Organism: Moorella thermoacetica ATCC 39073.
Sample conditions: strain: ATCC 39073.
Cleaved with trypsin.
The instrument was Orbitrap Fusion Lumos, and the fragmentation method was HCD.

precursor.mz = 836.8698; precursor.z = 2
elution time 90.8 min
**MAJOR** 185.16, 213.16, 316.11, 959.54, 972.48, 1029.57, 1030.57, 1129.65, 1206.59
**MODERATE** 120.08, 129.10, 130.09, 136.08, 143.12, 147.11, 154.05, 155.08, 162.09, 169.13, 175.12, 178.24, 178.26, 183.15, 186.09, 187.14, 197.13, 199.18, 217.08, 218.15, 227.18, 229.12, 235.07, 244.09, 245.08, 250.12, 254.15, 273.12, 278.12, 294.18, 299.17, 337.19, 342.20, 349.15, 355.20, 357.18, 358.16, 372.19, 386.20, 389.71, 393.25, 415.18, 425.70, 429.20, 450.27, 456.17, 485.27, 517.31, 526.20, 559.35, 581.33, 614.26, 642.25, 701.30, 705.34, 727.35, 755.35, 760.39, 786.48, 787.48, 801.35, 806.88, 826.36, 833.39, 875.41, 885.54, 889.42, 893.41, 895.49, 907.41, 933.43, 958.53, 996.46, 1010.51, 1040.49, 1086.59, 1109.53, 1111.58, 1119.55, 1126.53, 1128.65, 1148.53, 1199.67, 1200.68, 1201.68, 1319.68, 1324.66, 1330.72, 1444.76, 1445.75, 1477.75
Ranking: {"SM[Oxidation]DGFFPDNEWIAK": "highly likely"}
Molecular formula: C76H105N17O24S; Error: +0.7 ppm; Protein's organism: Moorella thermoacetica; Precursor neutral mass: 1671.725 Da; Order not fixed by the main ion series: S1-M2, D3-F5, P7-E10, W11-I12
Ions assigned: 120.08 is imm(F), 129.10 is y1-H2O+, 130.09 is y1-NH3+, 147.11 is y1+, 218.15 is y2+, 235.07 is b2+, 517.31 is y4+, 972.48 is y8+, 1119.55 is y9+